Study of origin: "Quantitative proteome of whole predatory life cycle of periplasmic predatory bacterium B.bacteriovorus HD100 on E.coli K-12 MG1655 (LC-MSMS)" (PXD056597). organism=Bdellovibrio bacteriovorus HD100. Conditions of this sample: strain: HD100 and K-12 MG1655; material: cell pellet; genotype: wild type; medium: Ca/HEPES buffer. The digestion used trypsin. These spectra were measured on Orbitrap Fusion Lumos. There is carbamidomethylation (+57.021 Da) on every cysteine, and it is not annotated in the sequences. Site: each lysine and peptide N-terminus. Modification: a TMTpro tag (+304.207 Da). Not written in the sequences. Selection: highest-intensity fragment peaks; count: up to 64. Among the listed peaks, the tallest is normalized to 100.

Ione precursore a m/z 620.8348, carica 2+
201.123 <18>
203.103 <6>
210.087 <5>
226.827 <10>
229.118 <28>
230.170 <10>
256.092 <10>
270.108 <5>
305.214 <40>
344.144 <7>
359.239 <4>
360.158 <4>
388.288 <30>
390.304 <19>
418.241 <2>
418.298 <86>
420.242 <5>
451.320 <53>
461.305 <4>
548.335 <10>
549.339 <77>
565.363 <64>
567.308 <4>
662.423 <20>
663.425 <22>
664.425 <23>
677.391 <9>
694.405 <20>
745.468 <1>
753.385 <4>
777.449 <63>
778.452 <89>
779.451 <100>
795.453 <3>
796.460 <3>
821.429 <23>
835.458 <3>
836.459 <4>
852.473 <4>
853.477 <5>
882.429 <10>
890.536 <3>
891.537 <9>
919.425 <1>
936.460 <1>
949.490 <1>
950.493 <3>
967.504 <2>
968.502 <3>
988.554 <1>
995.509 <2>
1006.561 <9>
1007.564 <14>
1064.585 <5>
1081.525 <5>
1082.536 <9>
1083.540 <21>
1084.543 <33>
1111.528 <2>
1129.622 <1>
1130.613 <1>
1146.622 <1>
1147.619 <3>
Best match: DFWELAR (90%)
PTMs: only the fixed ones | Theoretical neutral mass: 1239.6573 Da | Intensity explained: 9% | Bonds covered: 5 of 6 | Protein match: Membrane-bound lytic murein transglycosylase D (mltD, Q6MNV5) | Protein's organism: Bdellovibrio bacteriovorus | Neutral mass: 1239.655 Da | Residues the ladder does not order: A6-R7
Peak annotations: cleaved tag = 305.21 | y6 = 821.43 | b4 = 882.43 | b1 = 420.24 | b2 = 567.31 | b3 = 753.39 | y3 = 359.24 | b5 = 995.51
Probable second peptide in the scan: IMIDLDGTENK (3+, m/z 619.68): y1 = 451.32 | b2 = 549.34 | y2 = 565.36 | b3 = 662.42 | y3 = 694.41 | b4 = 777.45 | y4 = 795.45 | y5 = 852.47 | b5 = 890.54 | y6 = 967.50